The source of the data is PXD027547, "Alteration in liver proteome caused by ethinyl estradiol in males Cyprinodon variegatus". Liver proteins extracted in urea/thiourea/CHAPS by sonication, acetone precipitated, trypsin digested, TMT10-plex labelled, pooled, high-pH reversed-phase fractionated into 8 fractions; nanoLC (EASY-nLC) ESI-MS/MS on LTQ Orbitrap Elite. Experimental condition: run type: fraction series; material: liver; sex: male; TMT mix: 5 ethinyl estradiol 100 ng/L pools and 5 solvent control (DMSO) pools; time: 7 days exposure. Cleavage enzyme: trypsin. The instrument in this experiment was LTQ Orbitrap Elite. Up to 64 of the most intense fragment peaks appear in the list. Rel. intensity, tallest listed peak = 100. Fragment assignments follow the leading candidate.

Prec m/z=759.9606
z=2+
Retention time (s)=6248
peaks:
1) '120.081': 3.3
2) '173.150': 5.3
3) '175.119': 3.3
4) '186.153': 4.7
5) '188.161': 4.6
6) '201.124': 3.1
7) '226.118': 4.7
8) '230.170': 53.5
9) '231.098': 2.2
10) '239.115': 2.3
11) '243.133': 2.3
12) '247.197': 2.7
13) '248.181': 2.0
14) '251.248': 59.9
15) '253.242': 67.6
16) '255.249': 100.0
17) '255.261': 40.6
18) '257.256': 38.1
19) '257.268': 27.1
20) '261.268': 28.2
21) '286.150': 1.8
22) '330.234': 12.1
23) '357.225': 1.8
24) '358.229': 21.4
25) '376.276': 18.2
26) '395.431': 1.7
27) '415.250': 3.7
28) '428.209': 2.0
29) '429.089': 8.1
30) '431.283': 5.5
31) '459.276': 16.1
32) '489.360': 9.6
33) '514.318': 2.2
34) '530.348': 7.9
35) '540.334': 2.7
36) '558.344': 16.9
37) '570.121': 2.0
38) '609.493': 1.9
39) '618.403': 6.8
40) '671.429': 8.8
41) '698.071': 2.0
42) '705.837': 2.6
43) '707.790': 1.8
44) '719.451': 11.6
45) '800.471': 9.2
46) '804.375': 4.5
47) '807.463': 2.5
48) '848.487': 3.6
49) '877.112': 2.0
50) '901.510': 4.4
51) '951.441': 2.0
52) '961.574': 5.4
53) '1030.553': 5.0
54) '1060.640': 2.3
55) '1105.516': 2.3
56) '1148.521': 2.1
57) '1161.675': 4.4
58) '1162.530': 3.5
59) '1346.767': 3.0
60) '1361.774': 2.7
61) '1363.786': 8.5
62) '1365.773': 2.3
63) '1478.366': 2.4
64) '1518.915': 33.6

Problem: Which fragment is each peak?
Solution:
- 376.28: y1 +K[TMT6plex]
- 489.36: y2 +L
- 618.40: y3 +E
- 719.45: y4 +T
- 848.49: y5 +E
- 961.57: y6 +L
- 1060.64: y7 +V
- 358.23: b1 +[TMT6plex]-Q
- 459.28: b2 +T
- 558.34: b3 +V
- 671.43: b4 +L
- 800.47: b5 +E
- 901.51: b6 +T
- 1030.55: b7 +E
- 540.33: b3-H2O
- 330.23: a1
- 431.28: a2
- 530.35: a3
- 1518.92: precursor
- 230.17: whole tag

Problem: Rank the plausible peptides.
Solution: [TMT6plex]-QTVLETELK[TMT6plex]
Confidence in the match: confident

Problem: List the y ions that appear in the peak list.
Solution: y1, y2, y3, y4, y5, y6 and y7.

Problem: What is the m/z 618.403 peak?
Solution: m/z 618.403 is due to y3, that is, the last 3 residues (ELK), charge 1+.

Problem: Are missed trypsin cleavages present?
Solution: No.